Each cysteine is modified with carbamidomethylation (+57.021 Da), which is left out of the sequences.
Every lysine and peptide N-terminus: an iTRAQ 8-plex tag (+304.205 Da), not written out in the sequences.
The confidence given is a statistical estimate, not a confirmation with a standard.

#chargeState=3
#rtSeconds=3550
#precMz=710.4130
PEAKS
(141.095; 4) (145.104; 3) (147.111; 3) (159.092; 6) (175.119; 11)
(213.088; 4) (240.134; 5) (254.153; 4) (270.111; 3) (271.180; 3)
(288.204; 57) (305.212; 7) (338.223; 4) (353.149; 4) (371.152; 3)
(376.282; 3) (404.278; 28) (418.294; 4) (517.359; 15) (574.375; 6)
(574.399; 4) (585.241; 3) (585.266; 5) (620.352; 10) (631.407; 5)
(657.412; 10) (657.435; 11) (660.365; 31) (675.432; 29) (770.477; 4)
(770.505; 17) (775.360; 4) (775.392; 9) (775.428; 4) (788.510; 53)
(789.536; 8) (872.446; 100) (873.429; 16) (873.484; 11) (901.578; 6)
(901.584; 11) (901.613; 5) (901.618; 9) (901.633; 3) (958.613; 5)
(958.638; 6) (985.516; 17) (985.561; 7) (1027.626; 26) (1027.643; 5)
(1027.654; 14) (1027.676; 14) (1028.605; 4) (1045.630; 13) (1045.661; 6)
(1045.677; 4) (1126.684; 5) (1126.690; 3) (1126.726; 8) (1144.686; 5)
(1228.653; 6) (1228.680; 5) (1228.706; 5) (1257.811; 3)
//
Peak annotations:
- 175.119: y1+
- 288.204: y2+
- 660.365: y6+
- 775.392: y7+
- 872.446: y8+
- 985.516: y9+
- 1228.653: y12+
- 404.278: b1+
- 517.359: b2+
- 675.432: b4+
- 788.510: b5+
- 901.613: b6+
- 958.613: b7+
- 1045.661: b8+
- 1257.811: b10+
- 271.180: y2-NH3+
- 657.435: b4-H2O+
- 770.505: b5-H2O+
- 1027.643: b8-H2O+
- 1126.726: b9-H2O+
- 376.282: a1+
- 213.088: int PD
- 371.152: int PDGT
- 305.212: tag ion
Candidate: VIGTLLGSVLPDGTVDIR [99%]
Modifications: only the fixed ones | Cleavages seen: 13 of 17 | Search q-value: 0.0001 | Protein: Eukaryotic translation initiation factor 3 subunit F (Ahy_A10g049714, A0A444X2Q0) | Order not shown by the fragments: G3-T4, G13-D16

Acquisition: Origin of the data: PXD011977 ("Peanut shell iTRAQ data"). This sample is of Arachis hypogaea origin. Conditions of this sample: run type: fraction series; material: shell; extract: high-pH reversed-phase peptide fraction; itraq channels: mixed treatment conditions. Enzyme used for proteolysis: trypsin. Recorded on TripleTOF 5600.